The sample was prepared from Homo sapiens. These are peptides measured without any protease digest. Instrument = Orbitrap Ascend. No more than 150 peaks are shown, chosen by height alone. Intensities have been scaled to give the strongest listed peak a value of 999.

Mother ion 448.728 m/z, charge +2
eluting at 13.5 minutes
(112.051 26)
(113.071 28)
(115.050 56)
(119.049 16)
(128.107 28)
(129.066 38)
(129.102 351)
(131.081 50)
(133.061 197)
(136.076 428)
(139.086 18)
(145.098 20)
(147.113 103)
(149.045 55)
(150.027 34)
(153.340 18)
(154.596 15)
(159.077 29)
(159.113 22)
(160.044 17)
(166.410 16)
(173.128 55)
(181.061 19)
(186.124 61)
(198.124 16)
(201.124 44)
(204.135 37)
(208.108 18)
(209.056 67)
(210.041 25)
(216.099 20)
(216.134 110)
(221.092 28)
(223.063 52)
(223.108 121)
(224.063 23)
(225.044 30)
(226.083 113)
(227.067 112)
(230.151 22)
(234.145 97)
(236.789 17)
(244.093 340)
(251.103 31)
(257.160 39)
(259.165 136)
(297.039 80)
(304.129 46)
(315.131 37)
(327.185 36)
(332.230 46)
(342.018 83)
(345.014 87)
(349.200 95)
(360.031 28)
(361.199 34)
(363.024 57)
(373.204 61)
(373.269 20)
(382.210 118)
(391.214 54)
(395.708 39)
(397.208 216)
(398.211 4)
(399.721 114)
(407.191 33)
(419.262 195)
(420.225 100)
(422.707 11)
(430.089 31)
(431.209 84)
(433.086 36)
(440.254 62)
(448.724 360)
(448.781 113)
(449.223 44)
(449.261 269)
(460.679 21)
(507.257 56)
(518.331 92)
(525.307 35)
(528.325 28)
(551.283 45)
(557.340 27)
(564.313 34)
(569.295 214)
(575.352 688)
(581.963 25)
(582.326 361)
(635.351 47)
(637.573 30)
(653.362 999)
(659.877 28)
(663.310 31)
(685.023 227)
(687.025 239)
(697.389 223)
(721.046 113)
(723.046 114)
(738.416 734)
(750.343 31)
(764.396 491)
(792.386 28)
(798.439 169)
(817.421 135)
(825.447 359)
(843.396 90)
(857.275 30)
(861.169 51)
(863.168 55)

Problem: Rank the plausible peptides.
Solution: DQAGKYSK - almost certain, 99%

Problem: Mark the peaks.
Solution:
y1: 147.113
y2: 234.145
y3: 397.208
y4: 525.307
y5: 582.326
y6: 653.362
y6²⁺: 327.185
y7²⁺: 391.214
b2: 244.093
b3: 315.131
b6: 663.310
b7: 750.343
y1-H2O: 129.102
y2-H2O: 216.134
y5-H2O: 564.313
y6-H2O: 635.351
y7-NH3: 764.396
y7-H2O²⁺: 382.210
b2-H2O: 226.083
b2-NH3: 227.067
a2: 216.099
precursor²⁺: 448.724
AGK internal: 257.160
AGKY internal: 420.225
immonium Y: 136.076
y3 13C: 398.211
precursor²⁺ 13C: 449.223
Likely also present: ASYGVSKGK (2+, m/z 448.75): b2 159.077, y2 204.135, y3 332.230, y4 419.262, y5 518.331, y6 575.352, y7 738.416, y8 825.447